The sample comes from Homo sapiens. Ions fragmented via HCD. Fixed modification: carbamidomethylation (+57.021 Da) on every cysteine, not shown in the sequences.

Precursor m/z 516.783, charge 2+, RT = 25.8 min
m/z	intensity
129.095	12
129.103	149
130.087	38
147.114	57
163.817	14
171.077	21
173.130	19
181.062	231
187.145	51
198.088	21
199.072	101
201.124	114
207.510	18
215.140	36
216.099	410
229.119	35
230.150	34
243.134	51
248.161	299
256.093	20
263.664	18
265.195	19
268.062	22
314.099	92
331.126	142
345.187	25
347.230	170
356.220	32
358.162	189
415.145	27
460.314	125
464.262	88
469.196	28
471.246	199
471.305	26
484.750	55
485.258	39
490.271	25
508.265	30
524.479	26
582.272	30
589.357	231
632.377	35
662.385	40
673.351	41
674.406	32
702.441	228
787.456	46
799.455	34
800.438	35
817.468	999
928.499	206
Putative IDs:
* SQDLELVTK: 0.99
Modifications: none | Chemical formula: C44H77N11O17 | Monoisotopic mass: 1031.5499 Da | Intensity explained: 82% | Observed mass: 1031.551 Da | Residues whose order the peaks leave open: S1-Q2
Fragment annotation: 129.10 y1-H2O | 130.09 y1-NH3 | 147.11 y1 | 173.13 internal VT-CO | 198.09 b2-H2O | 199.07 b2-NH3 | 201.12 internal VT | 215.14 internal LE-CO | 216.10 b2 | 229.12 internal DL | 230.15 y2-H2O | 243.13 internal LE | 248.16 y2 | 314.10 b3-NH3 | 331.13 b3 | 347.23 y3 | 356.22 internal LEL | 358.16 internal DLE | 460.31 y4 | 464.26 y8-H2O++ | 471.25 internal DLEL | 508.27 precursor-NH3++ | 589.36 y5 | 702.44 y6 | 799.46 y7-H2O | 800.44 y7-NH3 | 817.47 y7 | 928.50 y8-NH3